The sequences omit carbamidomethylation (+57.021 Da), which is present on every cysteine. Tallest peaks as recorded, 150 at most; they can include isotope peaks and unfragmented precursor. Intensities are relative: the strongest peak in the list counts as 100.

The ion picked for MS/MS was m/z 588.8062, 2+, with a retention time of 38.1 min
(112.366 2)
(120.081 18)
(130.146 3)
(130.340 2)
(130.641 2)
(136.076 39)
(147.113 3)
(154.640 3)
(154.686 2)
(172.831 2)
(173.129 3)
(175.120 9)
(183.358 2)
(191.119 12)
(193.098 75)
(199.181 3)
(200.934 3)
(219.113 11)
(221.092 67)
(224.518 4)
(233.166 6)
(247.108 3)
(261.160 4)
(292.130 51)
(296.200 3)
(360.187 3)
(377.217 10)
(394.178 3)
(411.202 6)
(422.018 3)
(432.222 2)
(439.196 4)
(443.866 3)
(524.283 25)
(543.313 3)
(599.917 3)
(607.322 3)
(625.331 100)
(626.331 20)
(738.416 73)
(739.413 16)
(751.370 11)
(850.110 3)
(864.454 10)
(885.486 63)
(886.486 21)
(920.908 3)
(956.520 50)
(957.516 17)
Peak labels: 175.120 y1, 377.217 y3, 524.283 y4, 625.331 y5, 738.416 y6, 885.486 y7, 956.520 y8, 221.092 b2, 292.130 b3, 439.196 b4, 360.187 y3-17, 607.322 y5-18, 193.098 a2, 411.202 a4, 191.119 AF-28 internal, 219.113 AF internal, 233.166 FI-28 internal, 261.160 FI internal, 120.081 Imm-F, 136.076 Imm-Y, 626.331 y5 iso1, 739.413 y6 iso1, 886.486 y7 iso1, 957.516 y8 iso1
Assignment: GYAFITFTTR, very strong
PTMs: none | Calculated mass: 1175.5975 Da | Error: +0.3 ppm | Backbone bonds with an ion: 7 of 9 | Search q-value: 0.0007 | Protein's organism: Periplaneta americana | Stretches of unproven order: G1-Y2

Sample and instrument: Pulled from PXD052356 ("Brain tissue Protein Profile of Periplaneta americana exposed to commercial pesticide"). Sample source (organism): Periplaneta americana. Proteolysis was carried out with trypsin. Which instrument and fragmentation? Q Exactive and HCD.